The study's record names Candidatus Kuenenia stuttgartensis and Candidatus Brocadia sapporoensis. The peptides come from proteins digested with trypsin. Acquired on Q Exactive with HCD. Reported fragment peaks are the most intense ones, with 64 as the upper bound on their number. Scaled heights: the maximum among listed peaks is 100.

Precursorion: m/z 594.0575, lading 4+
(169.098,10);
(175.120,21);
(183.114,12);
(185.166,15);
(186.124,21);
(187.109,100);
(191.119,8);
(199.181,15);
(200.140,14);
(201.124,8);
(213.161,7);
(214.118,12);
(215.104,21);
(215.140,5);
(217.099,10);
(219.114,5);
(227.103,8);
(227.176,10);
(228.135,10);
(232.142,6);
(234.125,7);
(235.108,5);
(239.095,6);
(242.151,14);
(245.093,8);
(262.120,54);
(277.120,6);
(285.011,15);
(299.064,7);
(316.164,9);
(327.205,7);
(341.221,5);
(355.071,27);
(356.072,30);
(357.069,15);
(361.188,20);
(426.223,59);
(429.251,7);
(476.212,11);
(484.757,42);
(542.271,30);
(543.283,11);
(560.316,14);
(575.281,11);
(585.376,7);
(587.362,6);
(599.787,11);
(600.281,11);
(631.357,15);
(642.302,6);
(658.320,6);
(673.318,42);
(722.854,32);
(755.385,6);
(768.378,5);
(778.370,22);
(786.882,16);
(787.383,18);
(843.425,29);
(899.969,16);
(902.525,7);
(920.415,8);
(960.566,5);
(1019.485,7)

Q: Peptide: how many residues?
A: It contains 21 residues.

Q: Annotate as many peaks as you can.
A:
a2+	187.109
y4+	426.223
internal FN	262.120
y12++	673.318
y9++	484.757
y13++	722.854
y10++	542.271
y15++	843.425
y14-NH3++	778.370
y1+	175.120
b2+	215.104
internal NV-CO	186.124
internal VFN	361.188
y14++ isotope	787.383
y16++	899.969
y14++	786.882
internal LL-CO	199.181
internal VL-CO	185.166
internal QV-CO	200.140
internal LQ	242.151
internal NV	214.118
y11++	599.787
b5+	575.281
b4+	476.212
internal LL	227.176
internal QV	228.135
internal VL	213.161
internal FN-CO	234.125
internal NVL	327.205
y7+	755.385
y2+	232.142
y6+	642.302
internal LQV	341.221
internal LT	215.140

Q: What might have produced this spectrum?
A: DVFNVLLQVFDDGRLTDGHGR (prob. 0.99)